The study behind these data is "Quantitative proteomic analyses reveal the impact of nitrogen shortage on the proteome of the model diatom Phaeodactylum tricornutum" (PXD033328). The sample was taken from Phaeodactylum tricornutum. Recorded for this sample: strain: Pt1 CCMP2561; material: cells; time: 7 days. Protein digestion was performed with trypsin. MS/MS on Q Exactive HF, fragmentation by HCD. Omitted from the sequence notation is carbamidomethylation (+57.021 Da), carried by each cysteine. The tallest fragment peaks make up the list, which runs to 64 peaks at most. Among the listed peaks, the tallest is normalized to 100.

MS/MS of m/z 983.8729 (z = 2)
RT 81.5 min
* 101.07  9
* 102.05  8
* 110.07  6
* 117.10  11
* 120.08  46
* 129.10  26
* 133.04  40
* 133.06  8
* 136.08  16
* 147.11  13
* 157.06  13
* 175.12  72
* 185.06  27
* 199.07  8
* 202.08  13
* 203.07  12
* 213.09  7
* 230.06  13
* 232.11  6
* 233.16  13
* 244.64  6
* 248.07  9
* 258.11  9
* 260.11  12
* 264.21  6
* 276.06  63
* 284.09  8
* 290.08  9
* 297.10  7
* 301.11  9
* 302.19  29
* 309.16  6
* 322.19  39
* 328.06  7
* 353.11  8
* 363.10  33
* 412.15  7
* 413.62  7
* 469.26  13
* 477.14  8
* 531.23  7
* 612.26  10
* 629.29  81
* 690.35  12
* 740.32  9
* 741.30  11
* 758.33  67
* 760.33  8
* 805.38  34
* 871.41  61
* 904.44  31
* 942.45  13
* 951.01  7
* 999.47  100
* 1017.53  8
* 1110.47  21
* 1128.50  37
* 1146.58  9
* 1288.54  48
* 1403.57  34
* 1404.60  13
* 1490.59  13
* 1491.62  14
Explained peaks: 175.12 (y1 +R), 322.19 (y2 +F), 469.26 (y3 +F), 629.29 (y4 +C), 758.33 (y5 +E), 871.41 (y6 +L), 942.45 (y7 +A), 999.47 (y8 +G), 1128.50 (y9 +E), 1288.54 (y10 +C), 1403.57 (y11 +D), 1490.59 (y12 +S), 276.06 (b2 +CD), 363.10 (b3 +S), 477.14 (b4 +N), 612.26 (y4-NH3), 740.32 (y5-H2O), 741.30 (y5-NH3), 133.04 (a1), 248.07 (a2), 185.06 (int DS-H2O), 202.08 (int SN), 203.07 (int DS), 258.11 (int EGA), 290.08 (int CE), 102.05 (immonium E), 120.08 (immonium F)
Top candidate: CDSNSDCEGALECFFR
Conf.: 99%
Other candidates: none
Mass error: +1.1 ppm
Share of listed intensity explained: 68%
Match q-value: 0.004
Observed mass: 1965.731 Da